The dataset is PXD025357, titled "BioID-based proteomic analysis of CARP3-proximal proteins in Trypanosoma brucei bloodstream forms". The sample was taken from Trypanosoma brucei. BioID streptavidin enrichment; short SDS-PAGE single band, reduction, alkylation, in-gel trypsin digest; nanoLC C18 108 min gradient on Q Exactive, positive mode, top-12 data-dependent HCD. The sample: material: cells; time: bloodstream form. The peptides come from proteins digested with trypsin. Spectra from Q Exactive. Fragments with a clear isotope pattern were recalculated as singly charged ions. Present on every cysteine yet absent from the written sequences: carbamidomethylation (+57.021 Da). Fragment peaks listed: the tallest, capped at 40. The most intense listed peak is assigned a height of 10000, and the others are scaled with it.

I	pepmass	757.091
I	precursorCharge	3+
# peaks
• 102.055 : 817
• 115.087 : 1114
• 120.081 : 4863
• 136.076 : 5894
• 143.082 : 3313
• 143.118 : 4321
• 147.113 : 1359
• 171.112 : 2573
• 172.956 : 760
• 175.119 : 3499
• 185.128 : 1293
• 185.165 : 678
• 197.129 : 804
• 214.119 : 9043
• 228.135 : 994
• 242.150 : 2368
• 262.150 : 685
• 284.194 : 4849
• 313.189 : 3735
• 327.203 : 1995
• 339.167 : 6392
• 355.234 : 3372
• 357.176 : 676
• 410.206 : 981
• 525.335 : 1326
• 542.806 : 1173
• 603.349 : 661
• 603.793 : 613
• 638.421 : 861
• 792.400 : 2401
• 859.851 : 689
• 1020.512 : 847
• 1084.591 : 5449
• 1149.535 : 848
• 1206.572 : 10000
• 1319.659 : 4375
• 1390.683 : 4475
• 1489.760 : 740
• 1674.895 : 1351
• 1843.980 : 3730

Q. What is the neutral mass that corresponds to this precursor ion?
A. 2268.251 Da, the result of (m/z minus 1.00728) times 3.

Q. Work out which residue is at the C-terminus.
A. Arginine, symbol R.

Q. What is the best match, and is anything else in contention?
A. AAAVLGIALVALGEDIGTEMAKR
Estimated confidence: near certain, 99%

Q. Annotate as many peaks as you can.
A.
102.055,imm. E
115.087,a2
143.082,b2
143.118,internal AV-CO
171.112,internal AV
175.119,y1
185.128,internal IA
214.119,b3
242.150,internal AAV
284.194,internal AVL
313.189,b4
355.234,internal AAVL
603.793,y11^2+
792.400,y7
1020.512,y9
1149.535,y10
1206.572,y11
1319.659,y12
1390.683,y13
1489.760,y14
1843.980,y18

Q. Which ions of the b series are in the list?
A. b2, b3 and b4.

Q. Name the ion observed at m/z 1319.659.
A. m/z 1319.659 is due to y12, that is, the last 12 residues (LGEDIGTEMAKR), charge 1+.